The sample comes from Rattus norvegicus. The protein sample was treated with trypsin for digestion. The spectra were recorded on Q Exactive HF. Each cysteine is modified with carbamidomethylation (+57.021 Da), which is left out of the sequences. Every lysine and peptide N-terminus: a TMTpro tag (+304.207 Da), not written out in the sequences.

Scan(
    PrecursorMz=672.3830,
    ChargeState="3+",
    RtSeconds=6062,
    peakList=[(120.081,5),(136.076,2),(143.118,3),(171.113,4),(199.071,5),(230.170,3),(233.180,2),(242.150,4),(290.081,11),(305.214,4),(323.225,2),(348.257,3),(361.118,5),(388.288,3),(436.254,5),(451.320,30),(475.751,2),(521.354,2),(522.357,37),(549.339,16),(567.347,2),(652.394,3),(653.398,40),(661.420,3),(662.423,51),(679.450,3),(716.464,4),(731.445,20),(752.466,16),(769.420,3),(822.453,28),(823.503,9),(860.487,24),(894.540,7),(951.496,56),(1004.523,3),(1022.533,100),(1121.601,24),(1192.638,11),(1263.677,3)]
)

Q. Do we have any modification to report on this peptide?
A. No modification to report.

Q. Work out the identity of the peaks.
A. {"451.32": "y1 +K", "522.36": "y2 +A", "653.40": "y3 +M", "752.47": "y4 +V", "823.50": "y5 +A", "894.54": "y6 +A", "436.25": "b1 +M", "549.34": "b2 +L", "662.42": "b3 +L", "822.45": "b4 +C", "951.50": "b5 +E", "1022.53": "b6 +A", "1121.60": "b7 +V", "1192.64": "b8 +A", "1263.68": "b9 +A", "1004.52": "b6-H2O", "143.12": "int(AV-CO)", "171.11": "int(AV)", "242.15": "int(AVA)", "290.08": "int(CE)", "361.12": "int(CEA)", "305.21": "tag ion"}

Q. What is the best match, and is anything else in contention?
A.
- MLLCEAVAAVMAK: 0.99

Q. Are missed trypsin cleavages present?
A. No site was missed.

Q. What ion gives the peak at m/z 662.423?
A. For m/z 662.423, the assignment is b3: the first 3 residues (MLL), charge 1+.